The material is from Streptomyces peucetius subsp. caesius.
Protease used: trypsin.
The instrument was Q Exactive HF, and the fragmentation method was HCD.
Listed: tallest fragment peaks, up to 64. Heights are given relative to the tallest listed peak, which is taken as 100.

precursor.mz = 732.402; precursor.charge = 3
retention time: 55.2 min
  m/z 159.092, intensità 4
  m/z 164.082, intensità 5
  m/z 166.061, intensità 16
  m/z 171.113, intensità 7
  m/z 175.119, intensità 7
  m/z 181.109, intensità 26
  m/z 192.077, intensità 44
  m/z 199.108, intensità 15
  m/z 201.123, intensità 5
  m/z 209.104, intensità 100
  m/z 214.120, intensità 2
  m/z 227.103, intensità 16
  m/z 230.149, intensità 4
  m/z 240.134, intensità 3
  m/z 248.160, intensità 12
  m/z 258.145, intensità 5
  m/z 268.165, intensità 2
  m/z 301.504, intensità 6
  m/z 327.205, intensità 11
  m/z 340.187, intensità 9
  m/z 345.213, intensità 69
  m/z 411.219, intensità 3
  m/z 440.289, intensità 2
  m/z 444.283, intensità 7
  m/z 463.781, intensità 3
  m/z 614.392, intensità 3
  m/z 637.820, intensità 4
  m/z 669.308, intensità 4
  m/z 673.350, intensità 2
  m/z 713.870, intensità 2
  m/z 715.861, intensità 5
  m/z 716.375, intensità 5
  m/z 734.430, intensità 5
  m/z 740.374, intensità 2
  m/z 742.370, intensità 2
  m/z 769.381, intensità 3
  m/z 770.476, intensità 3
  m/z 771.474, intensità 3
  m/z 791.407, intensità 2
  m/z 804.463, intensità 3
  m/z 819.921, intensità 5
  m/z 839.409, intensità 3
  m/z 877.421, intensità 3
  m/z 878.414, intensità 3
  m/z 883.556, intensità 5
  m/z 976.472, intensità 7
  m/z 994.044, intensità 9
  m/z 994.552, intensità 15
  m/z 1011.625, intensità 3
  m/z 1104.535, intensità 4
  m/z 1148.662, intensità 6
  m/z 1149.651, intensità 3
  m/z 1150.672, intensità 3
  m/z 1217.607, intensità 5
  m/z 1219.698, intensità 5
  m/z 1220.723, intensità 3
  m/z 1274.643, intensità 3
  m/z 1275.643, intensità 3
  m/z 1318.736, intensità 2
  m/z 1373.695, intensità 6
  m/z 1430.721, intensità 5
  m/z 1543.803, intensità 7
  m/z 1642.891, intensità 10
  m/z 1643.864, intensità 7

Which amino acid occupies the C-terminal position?
That is lysine (K).

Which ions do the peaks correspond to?
171.11 VA internal, 181.11 a2, 199.11 PT internal, 209.10 b2, 214.12 GVG internal, 227.10 PE internal, 230.15 y2-H2O, 248.16 y2, 327.21 y3-H2O, 340.19 PEL internal, 345.21 y3, 444.28 y4, 614.39 y6, 669.31 PELAEE internal, 770.48 y8, 791.41 b15 2+, 819.92 b16 2+, 883.56 y9, 976.47 b9, 994.04 y19 2+, 994.55 y19 2+ isotope, 1011.63 y10, 1148.66 y11, 1219.70 y12

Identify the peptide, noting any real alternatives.
* AHPELAEEVAHQLGVGLVPTK 0.99